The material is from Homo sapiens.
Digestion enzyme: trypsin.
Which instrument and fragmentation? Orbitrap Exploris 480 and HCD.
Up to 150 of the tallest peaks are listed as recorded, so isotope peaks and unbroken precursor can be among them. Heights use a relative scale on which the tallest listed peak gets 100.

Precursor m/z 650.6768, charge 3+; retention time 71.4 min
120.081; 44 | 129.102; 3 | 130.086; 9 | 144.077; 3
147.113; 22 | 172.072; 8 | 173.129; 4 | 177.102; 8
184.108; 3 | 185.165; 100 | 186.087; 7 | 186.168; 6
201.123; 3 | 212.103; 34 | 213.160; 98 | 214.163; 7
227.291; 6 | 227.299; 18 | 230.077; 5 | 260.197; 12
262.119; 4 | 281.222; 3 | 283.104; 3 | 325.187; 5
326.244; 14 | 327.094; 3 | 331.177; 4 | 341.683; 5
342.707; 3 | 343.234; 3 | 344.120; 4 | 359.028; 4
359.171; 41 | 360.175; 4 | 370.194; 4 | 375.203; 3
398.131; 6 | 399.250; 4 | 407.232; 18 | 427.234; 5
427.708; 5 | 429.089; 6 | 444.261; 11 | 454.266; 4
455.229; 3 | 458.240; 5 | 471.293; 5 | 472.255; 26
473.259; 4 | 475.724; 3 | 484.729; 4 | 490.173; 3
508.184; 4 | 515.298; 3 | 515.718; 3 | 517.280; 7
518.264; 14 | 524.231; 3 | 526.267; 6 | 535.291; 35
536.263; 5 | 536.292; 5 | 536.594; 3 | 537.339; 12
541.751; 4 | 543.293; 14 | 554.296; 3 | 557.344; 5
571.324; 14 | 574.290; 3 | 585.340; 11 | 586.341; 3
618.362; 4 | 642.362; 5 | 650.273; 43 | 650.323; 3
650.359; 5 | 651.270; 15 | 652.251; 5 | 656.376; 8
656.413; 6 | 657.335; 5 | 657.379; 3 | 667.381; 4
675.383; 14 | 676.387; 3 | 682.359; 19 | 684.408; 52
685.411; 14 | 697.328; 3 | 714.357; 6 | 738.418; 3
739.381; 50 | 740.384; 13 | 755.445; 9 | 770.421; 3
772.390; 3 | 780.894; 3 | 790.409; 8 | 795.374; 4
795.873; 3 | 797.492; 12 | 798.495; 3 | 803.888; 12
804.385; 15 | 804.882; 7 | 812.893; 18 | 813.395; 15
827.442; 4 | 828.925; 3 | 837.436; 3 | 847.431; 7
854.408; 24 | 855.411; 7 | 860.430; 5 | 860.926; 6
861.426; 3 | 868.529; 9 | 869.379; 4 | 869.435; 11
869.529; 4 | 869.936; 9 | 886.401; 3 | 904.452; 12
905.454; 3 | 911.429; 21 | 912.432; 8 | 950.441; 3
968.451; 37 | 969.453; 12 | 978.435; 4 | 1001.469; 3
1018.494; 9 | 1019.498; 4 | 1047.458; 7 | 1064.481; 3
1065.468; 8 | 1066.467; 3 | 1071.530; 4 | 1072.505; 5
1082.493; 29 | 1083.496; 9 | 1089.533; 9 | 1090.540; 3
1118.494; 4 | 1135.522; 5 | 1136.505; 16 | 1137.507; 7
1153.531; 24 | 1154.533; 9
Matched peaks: 147.113 -> y1 +K | 260.197 -> y2 +I | 407.232 -> y3 +M[+15.9949] | 535.291 -> y4 +Q | 682.359 -> y5 +F | 341.683 -> y5^2+ | 739.381 -> y6 +G | 370.194 -> y6^2+ | 854.408 -> y7 +D | 427.708 -> y7^2+ | 911.429 -> y8 +G | 968.451 -> y9 +G | 484.729 -> y9^2+ | 1082.493 -> y10 +N | 541.751 -> y10^2+ | 1153.531 -> y11 +A | 812.893 -> y15^2+ | 869.435 -> y16^2+ +L | 213.160 -> b2 +VI | 326.244 -> b3 +L | 537.339 -> b5 +PN | 684.408 -> b6 +F | 797.492 -> b7 +L | 868.529 -> b8 +A | 129.102 -> y1-H2O | 130.086 -> y1-NH3 | 343.234 -> y3-CH4SO | 471.293 -> y4-CH4SO | 517.280 -> y4-H2O | 518.264 -> y4-NH3 | 618.362 -> y5-CH4SO | 675.383 -> y6-CH4SO | 790.409 -> y7-CH4SO | 847.431 -> y8-CH4SO | 904.452 -> y9-CH4SO | 950.441 -> y9-H2O | 475.724 -> y9-H2O^2+ | 1018.494 -> y10-CH4SO | 1064.481 -> y10-H2O | 1065.468 -> y10-NH3 | 1089.533 -> y11-CH4SO | 1135.522 -> y11-H2O | 1136.505 -> y11-NH3 | 780.894 -> y15-CH4SO^2+ | 803.888 -> y15-H2O^2+ | 804.385 -> y15-NH3^2+ | 837.436 -> y16-CH4SO^2+ | 860.430 -> y16-H2O^2+ | 860.926 -> y16-NH3^2+ | 667.381 -> b6-NH3 | 185.165 -> a2 | 656.413 -> a6 | 144.077 -> internal-NG-CO | 172.072 -> internal-NG | 184.108 -> internal-PN-CO | 186.087 -> internal-AN | 212.103 -> internal-PN | 230.077 -> internal-GGD | 262.119 -> internal-NF | 325.187 -> internal-LPN | 344.120 -> internal-NGGD | 359.171 -> internal-PNF | 375.203 -> internal-NFL | 472.255 -> internal-LPNF | 543.293 -> internal-PNFLA | 657.335 -> internal-PNFLAN | 120.081 -> imm(F) | 186.168 -> a2 isotope | 214.163 -> b2 isotope | 360.175 -> internal-PNF isotope | 473.259 -> internal-LPNF isotope | 536.292 -> y4 isotope | 676.387 -> y6-CH4SO isotope | 685.411 -> b6 isotope | 740.384 -> y6 isotope | 798.495 -> b7 isotope | 804.882 -> y15-NH3^2+ isotope | 813.395 -> y15^2+ isotope | 855.411 -> y7 isotope | 861.426 -> y16-NH3^2+ isotope | 869.529 -> b8 isotope | 869.936 -> y16^2+ isotope | 905.454 -> y9-CH4SO isotope | 912.432 -> y8 isotope | 969.453 -> y9 isotope | 1019.498 -> y10-CH4SO isotope | 1066.467 -> y10-NH3 isotope | 1083.496 -> y10 isotope | 1090.540 -> y11-CH4SO isotope | 1137.507 -> y11-NH3 isotope | 1154.533 -> y11 isotope
Peptide candidates: {"VILPNFLANGGDGFQM[+15.9949]IK": 0.99}
PTMs: oxidation on M16
Error: +0.3 ppm
Bonds covered: 15 of 17
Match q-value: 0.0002
Protein's organism: Homo sapiens
Order not shown by the fragments: V1-I2, P4-N5